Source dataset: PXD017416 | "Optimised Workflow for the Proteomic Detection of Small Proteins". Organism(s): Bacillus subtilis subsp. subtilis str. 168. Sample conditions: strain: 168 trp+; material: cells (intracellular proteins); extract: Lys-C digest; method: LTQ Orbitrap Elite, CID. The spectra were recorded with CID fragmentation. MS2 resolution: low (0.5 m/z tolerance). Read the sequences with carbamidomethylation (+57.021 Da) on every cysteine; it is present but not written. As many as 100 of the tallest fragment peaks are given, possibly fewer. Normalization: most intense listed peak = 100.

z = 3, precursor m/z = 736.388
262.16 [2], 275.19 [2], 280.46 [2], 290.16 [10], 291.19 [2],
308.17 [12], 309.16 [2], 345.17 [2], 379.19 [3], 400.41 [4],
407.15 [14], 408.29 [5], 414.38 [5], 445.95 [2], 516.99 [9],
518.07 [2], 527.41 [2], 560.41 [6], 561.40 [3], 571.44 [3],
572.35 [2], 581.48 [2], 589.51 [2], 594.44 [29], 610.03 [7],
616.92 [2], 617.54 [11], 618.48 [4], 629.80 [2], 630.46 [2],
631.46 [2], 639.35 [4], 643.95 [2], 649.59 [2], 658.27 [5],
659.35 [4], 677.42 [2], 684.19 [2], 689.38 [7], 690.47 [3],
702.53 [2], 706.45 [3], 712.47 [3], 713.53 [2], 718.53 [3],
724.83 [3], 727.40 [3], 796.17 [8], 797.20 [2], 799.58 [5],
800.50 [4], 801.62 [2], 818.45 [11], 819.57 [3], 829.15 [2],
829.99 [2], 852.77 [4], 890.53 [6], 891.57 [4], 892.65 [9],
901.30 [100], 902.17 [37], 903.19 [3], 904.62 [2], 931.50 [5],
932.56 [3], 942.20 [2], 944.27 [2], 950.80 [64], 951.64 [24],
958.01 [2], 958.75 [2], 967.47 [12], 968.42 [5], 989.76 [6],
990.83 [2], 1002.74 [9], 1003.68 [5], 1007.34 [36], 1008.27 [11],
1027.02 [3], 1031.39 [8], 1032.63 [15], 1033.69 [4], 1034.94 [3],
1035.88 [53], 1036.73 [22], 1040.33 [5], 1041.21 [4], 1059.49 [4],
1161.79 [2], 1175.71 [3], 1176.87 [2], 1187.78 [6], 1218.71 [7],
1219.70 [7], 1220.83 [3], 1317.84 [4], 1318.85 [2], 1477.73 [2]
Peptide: HGIVPIICVGETLEEREAGK
Assignment confidence: very high
Monoisotopic mass: 2206.1416 Da; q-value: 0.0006; From protein: Triosephosphate isomerase (tpiA, P27876); Residues: 119-138; Taxon: Bacillus subtilis; Precursor neutral mass: 2206.142 Da; Residues the ladder does not order: P5-I6, G10-E11, R16-E17
Matched peaks: 275.19 is y_3, 290.16 is b_3-18, 308.17 is b_3, 407.15 is b_4 or y_11^3+, 516.99 is y_9^2+, 560.41 is y_5, 561.40 is y_5 13C, 610.03 is y_11^2+, 617.54 is b_6, 618.48 is b_6 13C, 689.38 is y_6, 690.47 is y_6 13C, 702.53 is a_7, 712.47 is b_7-18, 796.17 is y_14^2+, 818.45 is y_7, 819.57 is y_7 13C, 890.53 is b_8, 891.57 is b_8 13C, 901.30 is y_16^2+, 931.50 is y_8, 932.56 is y_8 13C, 950.80 is y_17^2+, 967.47 is b_17^2+, 1002.74 is b_18^2+, 1007.34 is y_18^2+, 1031.39 is b_19^2+, 1032.63 is y_9, 1033.69 is y_9 13C, 1035.88 is y_19^2+, 1175.71 is b_11, 1176.87 is b_11 13C, 1218.71 is y_11, 1219.70 is y_11 13C, 1317.84 is y_12, 1318.85 is y_12 13C, 1477.73 is y_13